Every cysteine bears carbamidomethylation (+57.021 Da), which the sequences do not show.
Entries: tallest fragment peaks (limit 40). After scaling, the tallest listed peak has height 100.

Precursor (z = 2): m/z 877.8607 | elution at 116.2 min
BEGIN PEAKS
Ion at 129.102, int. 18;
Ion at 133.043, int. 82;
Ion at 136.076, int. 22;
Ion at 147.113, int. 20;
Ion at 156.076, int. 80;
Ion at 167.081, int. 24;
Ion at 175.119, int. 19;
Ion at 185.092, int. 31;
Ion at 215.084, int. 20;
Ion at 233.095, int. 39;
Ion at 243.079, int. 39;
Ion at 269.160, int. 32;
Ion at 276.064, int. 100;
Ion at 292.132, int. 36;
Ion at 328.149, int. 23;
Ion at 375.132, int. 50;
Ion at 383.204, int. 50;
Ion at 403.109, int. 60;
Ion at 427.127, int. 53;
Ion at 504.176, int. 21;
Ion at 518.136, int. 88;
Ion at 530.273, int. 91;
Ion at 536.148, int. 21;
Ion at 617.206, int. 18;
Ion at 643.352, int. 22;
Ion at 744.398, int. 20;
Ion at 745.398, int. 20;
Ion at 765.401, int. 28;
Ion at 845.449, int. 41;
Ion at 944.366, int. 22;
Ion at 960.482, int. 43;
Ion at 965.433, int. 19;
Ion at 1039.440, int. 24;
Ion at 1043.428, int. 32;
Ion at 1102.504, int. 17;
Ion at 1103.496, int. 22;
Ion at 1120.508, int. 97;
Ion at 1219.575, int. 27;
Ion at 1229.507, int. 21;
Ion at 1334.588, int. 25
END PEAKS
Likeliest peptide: EMCDVCDTTIFNLH - almost certain
Molecular formula: C72H111N19O26S3 | Calculated monoisotopic mass: 1753.7110 Da | Precursor mass error: -2.4 ppm | Explained intensity: 69% | Bonds covered: 11 of 13 | Species: Homo sapiens | Neutral mass: 1753.707 Da | Order not fixed by the main ion series: E1-C3
Fragment assignments: 156.076 -> y1 | 269.160 -> y2 | 383.204 -> y3 | 530.273 -> y4 | 643.352 -> y5 | 744.398 -> y6 | 845.449 -> y7 | 960.482 -> y8 | 1120.508 -> y9 | 1219.575 -> y10 | 1334.588 -> y11 | 536.148 -> b4 | 1102.504 -> y9-H2O | 243.079 -> b2-H2O | 403.109 -> b3-H2O | 518.136 -> b4-H2O | 617.206 -> b5-H2O | 233.095 -> a2 | 276.064 -> internal CD | 375.132 -> internal CDV | 133.043 -> immonium C(cam)

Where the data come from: The sample is from Homo sapiens. Recorded for this sample: strain: K562; treatment: none (nuclear proteome); extract: nuclear extract, FASP digest; method: label-free, SAX fractionation; fraction: SAX pH 3. The experiment used HCD for fragmentation.